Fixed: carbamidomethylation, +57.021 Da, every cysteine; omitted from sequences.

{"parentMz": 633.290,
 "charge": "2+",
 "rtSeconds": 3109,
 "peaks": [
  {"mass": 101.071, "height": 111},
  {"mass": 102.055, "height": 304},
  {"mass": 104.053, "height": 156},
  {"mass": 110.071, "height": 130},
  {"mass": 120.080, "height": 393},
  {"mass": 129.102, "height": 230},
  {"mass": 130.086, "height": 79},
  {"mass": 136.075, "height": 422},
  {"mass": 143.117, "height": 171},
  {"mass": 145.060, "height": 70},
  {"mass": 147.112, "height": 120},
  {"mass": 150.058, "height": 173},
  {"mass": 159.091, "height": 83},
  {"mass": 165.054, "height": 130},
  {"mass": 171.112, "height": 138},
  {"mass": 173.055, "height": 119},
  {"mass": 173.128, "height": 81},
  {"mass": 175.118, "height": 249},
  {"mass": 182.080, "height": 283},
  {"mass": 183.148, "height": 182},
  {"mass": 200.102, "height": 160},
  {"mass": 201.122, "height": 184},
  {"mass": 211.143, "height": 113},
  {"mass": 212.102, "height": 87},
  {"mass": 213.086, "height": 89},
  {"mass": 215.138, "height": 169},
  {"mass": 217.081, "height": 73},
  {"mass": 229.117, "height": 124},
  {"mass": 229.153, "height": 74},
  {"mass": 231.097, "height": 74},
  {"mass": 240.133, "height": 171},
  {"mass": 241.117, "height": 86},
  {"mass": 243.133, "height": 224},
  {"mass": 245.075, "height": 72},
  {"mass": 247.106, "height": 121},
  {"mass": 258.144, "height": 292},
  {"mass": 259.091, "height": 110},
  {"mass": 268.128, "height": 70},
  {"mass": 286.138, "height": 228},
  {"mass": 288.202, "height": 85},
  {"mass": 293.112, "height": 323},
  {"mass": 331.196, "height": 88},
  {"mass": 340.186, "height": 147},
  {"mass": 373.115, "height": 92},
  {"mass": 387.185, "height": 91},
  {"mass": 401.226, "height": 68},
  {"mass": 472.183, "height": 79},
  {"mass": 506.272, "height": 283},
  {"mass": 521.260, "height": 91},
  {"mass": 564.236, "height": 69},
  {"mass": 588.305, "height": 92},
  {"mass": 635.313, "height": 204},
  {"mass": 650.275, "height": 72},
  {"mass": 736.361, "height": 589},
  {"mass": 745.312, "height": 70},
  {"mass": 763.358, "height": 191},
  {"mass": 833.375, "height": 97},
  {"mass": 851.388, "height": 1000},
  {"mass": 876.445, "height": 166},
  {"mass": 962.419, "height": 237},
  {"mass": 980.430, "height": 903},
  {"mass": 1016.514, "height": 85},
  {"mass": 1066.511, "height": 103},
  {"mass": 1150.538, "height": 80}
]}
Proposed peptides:
1) N(deam)GLEDTESMLR - 0.99
Calculated mass: 1264.5605 Da | Cleavages seen: 9 of 10 | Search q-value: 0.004 | Source protein: Ribosome-binding protein 1-like (LOC116301044, A0A6P8IH09) | Position in protein: 816-826 | Precursor neutral mass: 1264.565 Da
Assignments:
y1: 175.118
y2: 288.202
y4: 506.272
y5: 635.313
y6: 736.361
y7: 851.388
y8: 980.430
y10: 1150.538
b2: 173.055
b3: 286.138
y7-18: 833.375
y8-18: 962.419
b3-18: 268.128
a2: 145.060
a3: 258.144
internal-GL-28: 143.117
internal-GL: 171.112
internal-TE-18: 213.086
internal-LE-28: 215.138
internal-DT: 217.081
internal-TE: 231.097
internal-LE: 243.133
internal-ED: 245.075
Imm-E: 102.055
Imm-M: 104.053

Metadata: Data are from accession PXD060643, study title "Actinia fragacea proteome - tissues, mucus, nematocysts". Sampled organism(s): Actinia fragacea. Conditions of this sample: extract: SDT buffer protein extract, trypsin digest. Digestion was done with trypsin. The mass spectrometer used for acquisition was Q Exactive HF.